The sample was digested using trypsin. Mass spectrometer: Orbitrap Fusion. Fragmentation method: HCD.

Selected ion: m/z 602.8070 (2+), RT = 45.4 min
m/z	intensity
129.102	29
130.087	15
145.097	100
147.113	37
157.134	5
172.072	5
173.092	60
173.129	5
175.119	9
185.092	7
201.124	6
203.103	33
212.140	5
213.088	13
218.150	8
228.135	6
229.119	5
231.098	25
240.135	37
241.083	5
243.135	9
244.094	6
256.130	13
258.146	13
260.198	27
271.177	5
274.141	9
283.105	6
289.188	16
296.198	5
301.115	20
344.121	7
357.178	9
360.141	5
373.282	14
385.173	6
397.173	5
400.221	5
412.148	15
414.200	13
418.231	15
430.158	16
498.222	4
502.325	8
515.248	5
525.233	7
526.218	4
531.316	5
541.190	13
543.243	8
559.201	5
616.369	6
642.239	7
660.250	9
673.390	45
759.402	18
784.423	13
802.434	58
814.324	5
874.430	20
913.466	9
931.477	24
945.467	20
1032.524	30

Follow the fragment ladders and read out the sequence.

With m/z 602.8070 and charge 2+, the precursor has a neutral mass of 1203.599 Da.

y series from the C-terminal end, starting value H2O + H+ (19.018):
y1 147.113: +128.095 = K
y2 260.198: +113.085 = L/I
y3 373.282: +113.084 = L/I
y4 502.325: +129.043 = E
y5 616.369: +114.044 = N
y6 673.390: +57.021 = G
y7 802.434: +129.044 = E
y8 931.477: +129.043 = E
y9 1032.524: +101.047 = T
The gap from the last y ion to the whole peptide (MH+) is 172.08, which corresponds to a gap (could be A + T, in either order)

b ions: N-terminus first, starting mass one proton (1.007):
b2 173.092: +172.085 = a gap (could be A + T, in either order)
b3 274.141: +101.049 = T

From these steps alone: (172.085 Da)TEEGNELLK. Each L may be isoleucine.

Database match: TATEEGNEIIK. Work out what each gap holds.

- TA: calculated 172.085, observed 172.085
The whole peptide comes to 1203.598 Da, against 1203.599 measured.

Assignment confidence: secure, 99%
Ions assigned: 147.11 [y1+] | 260.20 [y2+] | 373.28 [y3+] | 502.33 [y4+] | 616.37 [y5+] | 673.39 [y6+] | 802.43 [y7+] | 931.48 [y8+] | 1032.52 [y9+] | 173.09 [b2+] | 274.14 [b3+] | 129.10 [y1-H2O+] | 130.09 [y1-NH3+] | 784.42 [y7-H2O+] | 913.47 [y8-H2O+] | 256.13 [b3-H2O+] | 385.17 [b4-H2O+] | 814.32 [b8-H2O+] | 145.10 [a2+] | 172.07 [internal GN] | 203.10 [internal TE-CO] | 213.09 [internal TE-H2O] | 231.10 [internal TE] | 243.14 [internal EI] | 244.09 [internal NE] | 283.11 [internal EGN-H2O] | 301.12 [internal EGN] | 357.18 [internal NEI] | 360.14 [internal TEE] | 414.20 [internal GNEI] | 430.16 [internal EEGN]